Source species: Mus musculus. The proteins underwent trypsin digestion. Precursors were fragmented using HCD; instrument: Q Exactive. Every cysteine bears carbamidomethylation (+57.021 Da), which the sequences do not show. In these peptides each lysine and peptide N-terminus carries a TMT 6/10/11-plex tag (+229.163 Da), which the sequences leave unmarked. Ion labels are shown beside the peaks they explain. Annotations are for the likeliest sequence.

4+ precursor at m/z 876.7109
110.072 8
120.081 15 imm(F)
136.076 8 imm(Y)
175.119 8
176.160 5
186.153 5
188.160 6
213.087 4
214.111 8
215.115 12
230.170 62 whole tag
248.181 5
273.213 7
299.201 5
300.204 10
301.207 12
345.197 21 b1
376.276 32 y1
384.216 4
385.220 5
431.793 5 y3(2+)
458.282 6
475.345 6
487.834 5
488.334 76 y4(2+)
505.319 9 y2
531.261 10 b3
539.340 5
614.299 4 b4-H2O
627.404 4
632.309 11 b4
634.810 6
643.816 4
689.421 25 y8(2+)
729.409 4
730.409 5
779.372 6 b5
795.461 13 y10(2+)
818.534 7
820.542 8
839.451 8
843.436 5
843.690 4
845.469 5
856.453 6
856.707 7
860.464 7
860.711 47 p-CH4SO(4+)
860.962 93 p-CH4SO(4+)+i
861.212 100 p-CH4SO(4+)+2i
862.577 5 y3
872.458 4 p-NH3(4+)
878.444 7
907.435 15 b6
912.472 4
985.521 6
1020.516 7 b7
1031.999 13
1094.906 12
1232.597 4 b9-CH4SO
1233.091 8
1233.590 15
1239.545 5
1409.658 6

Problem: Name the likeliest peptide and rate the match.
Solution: DGETFQLM(+15.99)ELYGREPDLSSDIKEK, 99%

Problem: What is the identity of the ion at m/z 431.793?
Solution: The peak at m/z 431.793 belongs to y3(2+), i.e. the last 3 residues (KEK), charge 2+.

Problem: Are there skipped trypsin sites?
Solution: 2, namely after R13 and K22.